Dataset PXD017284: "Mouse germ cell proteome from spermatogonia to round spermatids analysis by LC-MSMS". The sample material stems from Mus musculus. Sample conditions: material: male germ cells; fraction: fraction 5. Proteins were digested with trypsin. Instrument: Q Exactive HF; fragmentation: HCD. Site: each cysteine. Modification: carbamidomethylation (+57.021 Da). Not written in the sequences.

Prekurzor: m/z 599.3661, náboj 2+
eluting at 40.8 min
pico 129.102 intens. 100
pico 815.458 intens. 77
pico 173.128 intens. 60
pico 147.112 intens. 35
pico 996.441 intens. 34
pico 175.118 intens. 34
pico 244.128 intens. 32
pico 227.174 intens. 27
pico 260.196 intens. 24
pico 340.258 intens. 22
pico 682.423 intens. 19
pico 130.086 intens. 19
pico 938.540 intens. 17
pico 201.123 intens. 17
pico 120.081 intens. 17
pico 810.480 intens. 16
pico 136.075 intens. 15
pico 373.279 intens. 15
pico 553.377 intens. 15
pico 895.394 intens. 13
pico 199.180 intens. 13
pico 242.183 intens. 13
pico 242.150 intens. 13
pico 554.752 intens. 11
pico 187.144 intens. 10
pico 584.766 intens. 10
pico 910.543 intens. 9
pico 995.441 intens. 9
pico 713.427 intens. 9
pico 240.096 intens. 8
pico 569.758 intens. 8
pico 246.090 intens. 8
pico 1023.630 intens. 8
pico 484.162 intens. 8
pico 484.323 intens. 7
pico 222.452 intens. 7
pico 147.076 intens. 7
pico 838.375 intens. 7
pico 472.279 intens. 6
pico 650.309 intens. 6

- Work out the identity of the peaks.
  y1-H2O (129.102), y1-NH3 (130.086), y1 (147.112), y2-H2O (242.183), y2 (260.196), b5 (553.377), b6 (682.423), b7 (810.480), y7 (815.458), a8 (910.543), b8 (938.540)

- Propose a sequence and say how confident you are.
  RILGLEQQLK
Certainty: very strong, 99%